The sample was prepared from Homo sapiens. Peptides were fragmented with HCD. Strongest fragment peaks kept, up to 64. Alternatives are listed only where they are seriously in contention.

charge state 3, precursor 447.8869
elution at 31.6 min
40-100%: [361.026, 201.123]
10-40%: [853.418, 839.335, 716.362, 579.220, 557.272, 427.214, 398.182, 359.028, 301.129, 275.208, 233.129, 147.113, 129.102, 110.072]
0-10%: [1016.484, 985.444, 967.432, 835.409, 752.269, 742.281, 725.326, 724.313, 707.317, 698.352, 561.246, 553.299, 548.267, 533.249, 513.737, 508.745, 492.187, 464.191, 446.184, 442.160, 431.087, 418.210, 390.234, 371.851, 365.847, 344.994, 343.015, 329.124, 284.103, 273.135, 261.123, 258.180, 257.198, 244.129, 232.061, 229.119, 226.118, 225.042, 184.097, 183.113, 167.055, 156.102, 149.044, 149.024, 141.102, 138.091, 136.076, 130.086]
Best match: DLPYHYYDKK
Probability correct: 0.99
Calculated monoisotopic mass: 1340.6401 Da
Precursor error: -0.9 ppm
Backbone bonds with an ion: 8 of 9
Source protein: Alpha-N-acetylneuraminate alpha-2,8-sialyltransferase ST8SIA3 (ST8SIA3, O43173)
Location: 333-342
Protein's organism: Homo sapiens
Marked peaks: 201.12 a2, 557.27 y8++, 275.21 y2, 129.10 y1-H2O, 853.42 y6, 233.13 int. PY-CO, 301.13 int. YH, 716.36 y5, 839.34 int. PYHYYD, 110.07 immonium H, 398.18 int. PYH, 579.22 int. HYYD, 427.21 y6++, 147.11 y1, 508.75 y7++, 136.08 immonium Y, 229.12 b2, 130.09 y1-NH3, 553.30 y4, 1016.48 y7, 561.25 int. PYHY, 464.19 int. YHY, 273.14 int. YH-CO, 261.12 int. PY, 371.85 y8+++, 548.27 y8-H2O++, 257.20 y2-H2O, 244.13 int. DK, 418.21 y6-H2O++, 390.23 y3, 724.31 int. PYHYY, 442.16 int. YYD, 835.41 y6-H2O, 698.35 y5-H2O, 258.18 y2-NH3